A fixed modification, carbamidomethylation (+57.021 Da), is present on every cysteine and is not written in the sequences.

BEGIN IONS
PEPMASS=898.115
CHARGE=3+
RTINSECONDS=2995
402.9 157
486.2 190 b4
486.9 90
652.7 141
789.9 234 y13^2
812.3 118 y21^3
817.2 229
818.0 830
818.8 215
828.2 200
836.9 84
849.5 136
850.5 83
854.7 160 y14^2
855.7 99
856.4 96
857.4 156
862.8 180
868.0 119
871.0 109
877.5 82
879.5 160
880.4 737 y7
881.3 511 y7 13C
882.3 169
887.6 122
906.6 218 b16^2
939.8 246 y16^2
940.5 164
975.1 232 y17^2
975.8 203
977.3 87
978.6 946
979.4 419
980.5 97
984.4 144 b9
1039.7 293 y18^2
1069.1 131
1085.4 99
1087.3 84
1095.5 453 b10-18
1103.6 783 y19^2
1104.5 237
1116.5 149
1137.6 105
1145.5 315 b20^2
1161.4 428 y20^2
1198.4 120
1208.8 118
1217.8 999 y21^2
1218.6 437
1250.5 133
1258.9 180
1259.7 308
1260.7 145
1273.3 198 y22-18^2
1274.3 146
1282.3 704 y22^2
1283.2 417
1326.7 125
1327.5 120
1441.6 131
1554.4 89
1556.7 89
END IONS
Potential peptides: {"KEIDQEAAVEVSQLRDPQHDLDR picked at isotope +1": 0.90}
PTMs: none | Molecular formula: C112H183N35O42 | Explained intensity: 44% | Precursor neutral mass: 2691.323 Da (M+1 peak)

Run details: Enzyme used for proteolysis: trypsin. Acquired with CID fragmentation. Expect fragment mass errors of up to 0.5 m/z.